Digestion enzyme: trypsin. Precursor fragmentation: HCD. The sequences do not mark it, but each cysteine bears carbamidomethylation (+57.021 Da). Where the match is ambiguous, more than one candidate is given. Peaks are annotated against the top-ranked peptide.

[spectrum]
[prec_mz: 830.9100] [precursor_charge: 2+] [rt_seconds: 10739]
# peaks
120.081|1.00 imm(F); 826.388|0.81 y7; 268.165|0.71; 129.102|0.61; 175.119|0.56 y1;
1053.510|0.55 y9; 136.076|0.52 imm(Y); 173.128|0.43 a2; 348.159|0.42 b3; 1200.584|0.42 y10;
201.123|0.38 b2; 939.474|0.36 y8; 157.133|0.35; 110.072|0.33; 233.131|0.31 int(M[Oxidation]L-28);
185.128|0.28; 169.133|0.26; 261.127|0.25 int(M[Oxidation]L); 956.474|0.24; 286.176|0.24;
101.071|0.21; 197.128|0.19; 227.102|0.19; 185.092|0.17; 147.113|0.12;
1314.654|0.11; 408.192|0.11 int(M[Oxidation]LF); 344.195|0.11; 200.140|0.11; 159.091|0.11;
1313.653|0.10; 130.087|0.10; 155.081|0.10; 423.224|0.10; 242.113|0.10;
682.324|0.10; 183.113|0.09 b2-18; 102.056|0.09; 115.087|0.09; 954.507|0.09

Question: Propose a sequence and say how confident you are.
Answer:
1. TVM[Oxidation]LFNLGSAYCLR | confident, 99%